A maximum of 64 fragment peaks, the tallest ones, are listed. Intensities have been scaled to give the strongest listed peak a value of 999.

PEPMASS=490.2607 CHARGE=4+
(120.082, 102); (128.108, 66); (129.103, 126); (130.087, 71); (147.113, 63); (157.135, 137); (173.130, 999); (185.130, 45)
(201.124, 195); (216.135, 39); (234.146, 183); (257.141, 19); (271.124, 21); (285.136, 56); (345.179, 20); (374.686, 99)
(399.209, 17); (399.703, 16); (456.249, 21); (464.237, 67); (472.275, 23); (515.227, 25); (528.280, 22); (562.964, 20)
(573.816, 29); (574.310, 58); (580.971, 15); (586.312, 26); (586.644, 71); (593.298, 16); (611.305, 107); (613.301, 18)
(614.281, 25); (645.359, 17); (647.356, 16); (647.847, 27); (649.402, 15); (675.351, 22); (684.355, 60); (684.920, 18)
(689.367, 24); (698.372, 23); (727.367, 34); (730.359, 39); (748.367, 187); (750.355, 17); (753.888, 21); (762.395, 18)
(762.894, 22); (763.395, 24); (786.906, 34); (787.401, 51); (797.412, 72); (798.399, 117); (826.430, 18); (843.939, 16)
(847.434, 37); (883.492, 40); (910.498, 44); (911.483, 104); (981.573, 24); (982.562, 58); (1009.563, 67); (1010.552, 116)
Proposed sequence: SIAIMRPNN[Deamidated]LVHFTESK
P(correct): 70%
Other possibilities: SIAIMRPN[Deamidated]NLVHFTESK (confidence 25%)
Precursor neutral mass: 1957.014 Da
Assignments for the leading candidate: imm(F) (120.08) | y1-H2O (129.10) | y1-NH3 (130.09) | y1 (147.11) | int(IA-CO) (157.14) | a2 (173.13) | int(IA) (185.13) | b2 (201.12) | y2-H2O (216.14) | y2 (234.15) | int(HF-CO) (257.14) | int(HF) (285.14) | y3-H2O (345.18) | y6^2+ (374.69) | y4 (464.24) | int(AIMR) (472.28) | int(HFTE) (515.23) | y14^3+ (562.96) | y15^3+ (586.64) | y5-H2O (593.30) | y5 (611.31) | y6-H2O (730.36) | y6 (748.37) | y13^2+ (787.40) | y14^2+ (843.94) | y7 (847.43) | b8 (883.49)

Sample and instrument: Proteins were cut into peptides with trypsin. Acquisition details: instrument Orbitrap Exploris 480, fragmentation HCD.